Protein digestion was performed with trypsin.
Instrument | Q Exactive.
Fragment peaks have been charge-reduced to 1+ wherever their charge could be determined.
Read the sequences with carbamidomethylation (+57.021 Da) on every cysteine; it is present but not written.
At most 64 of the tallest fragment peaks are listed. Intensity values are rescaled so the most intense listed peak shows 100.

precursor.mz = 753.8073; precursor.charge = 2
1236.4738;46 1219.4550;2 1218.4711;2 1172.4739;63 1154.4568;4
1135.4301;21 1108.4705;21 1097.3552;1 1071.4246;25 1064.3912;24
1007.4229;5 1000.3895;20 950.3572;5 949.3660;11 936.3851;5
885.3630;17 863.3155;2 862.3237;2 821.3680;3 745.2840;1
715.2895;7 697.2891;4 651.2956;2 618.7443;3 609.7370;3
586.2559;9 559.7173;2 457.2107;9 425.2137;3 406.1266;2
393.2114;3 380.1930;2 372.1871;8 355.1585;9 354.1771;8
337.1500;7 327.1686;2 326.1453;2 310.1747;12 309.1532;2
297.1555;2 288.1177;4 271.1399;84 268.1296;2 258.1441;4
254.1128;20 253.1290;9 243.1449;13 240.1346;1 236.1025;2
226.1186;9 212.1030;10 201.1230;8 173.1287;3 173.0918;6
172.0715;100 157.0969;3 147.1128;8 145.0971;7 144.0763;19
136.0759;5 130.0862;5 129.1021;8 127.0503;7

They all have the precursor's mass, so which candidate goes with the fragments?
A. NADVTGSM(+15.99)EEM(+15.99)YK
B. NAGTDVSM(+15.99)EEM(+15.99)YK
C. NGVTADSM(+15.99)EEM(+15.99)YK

The answer is C. Totals of matched b and y ions: 7 for A, 7 for B and 14 for C.

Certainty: 99%
Fragment assignments: 129.10 y1-H2O, 130.09 y1-NH3, 136.08 imm Y, 144.08 a2, 145.10 int TA-CO, 147.11 y1, 157.10 int GV, 172.07 b2, 173.09 int TA, 173.13 int VT-CO, 201.12 int VT, 240.13 int GVT-H2O, 243.14 a3, 253.13 b3-H2O, 254.11 b3-NH3, 258.14 int GVT, 271.14 b3, 288.12 int TAD, 310.17 y2, 354.18 b4-H2O, 355.16 b4-NH3, 372.19 b4, 393.21 y3-CH4SO, 406.13 int M(+15.99)EE, 425.21 b5-H2O, 457.21 y3, 586.26 y4, 609.74 y10-H2O++, 618.74 y10++, 651.30 y5-CH4SO, 697.29 y5-H2O, 715.29 y5, 862.32 y6, 885.36 y7-CH4SO, 949.37 y7, 1000.39 y8-CH4SO, 1064.39 y8, 1071.42 y9-CH4SO, 1135.43 y9, 1172.47 y10-CH4SO, 1218.47 y10-H2O, 1219.46 y10-NH3, 1236.47 y10